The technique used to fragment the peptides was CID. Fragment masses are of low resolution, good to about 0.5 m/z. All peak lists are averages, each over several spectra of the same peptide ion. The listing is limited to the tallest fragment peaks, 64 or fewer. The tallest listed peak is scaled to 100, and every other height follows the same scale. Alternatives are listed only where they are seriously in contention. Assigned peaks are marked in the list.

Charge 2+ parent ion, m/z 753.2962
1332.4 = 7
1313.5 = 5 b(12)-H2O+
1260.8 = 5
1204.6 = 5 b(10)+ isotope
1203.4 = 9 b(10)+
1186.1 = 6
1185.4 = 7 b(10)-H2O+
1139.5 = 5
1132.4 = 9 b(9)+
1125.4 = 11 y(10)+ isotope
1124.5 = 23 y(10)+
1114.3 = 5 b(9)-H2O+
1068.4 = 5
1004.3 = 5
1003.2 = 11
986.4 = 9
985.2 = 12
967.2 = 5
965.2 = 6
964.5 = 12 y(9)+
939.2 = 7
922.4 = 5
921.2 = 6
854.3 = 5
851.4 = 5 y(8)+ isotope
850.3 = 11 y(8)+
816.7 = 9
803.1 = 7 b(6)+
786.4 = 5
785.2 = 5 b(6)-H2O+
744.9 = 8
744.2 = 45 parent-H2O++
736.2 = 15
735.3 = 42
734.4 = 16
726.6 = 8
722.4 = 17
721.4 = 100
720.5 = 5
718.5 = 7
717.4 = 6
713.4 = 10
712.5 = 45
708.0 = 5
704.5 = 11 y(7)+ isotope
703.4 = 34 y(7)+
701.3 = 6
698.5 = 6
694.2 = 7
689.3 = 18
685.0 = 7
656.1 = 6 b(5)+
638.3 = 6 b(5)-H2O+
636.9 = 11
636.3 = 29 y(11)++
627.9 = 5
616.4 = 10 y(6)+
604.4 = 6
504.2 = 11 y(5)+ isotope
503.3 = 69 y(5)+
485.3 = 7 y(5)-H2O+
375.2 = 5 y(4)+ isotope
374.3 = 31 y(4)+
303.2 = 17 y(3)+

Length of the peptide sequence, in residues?
13 residues in total.

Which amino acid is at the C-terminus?
Residue: arginine (R).

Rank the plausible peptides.
M(+15.99)SM(+15.99)C(+57.02)NM(+15.99)SIEAGAR [confident]

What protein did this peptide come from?
3-isopropylmalate dehydratase (leu2, O14289), residues 229 to 241.

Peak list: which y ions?
y3, y4, y5, y6, y7, y8, y9, y10 and y11.

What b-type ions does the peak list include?
b5, b6, b9 and b10.